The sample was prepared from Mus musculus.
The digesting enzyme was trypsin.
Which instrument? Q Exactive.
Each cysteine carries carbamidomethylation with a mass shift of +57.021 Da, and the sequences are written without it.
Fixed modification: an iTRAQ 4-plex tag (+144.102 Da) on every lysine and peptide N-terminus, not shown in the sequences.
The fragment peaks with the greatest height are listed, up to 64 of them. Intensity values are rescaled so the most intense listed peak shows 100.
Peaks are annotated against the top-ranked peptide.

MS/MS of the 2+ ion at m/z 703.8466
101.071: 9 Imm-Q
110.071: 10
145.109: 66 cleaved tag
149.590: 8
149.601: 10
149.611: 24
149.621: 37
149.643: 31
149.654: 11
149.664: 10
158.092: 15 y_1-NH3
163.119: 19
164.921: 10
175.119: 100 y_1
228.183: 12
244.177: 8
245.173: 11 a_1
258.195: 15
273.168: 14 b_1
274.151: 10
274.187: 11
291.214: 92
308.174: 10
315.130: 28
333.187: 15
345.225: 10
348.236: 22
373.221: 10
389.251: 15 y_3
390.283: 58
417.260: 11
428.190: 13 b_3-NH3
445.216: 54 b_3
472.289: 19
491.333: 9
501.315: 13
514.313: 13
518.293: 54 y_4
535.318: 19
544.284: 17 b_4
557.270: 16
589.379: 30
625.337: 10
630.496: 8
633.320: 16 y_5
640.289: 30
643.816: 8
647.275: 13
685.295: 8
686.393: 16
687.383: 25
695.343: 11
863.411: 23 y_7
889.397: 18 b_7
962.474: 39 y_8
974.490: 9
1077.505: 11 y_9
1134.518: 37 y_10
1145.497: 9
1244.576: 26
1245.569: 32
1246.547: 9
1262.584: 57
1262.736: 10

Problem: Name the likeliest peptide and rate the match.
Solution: QGDVTEDETIR
Match confidence: firm, 99%
Other possibilities: none in contention

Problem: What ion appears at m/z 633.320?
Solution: You are looking at y_5 at m/z 633.320, which corresponds to the last 5 residues (DETIR), charge 1+.

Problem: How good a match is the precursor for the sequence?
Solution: Compared with the calculated m/z (703.8476), the error amounts to -1.4 ppm.

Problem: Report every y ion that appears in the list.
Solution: y1, y3, y4, y5, y7, y8, y9 and y10.

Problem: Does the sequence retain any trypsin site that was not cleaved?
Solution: No.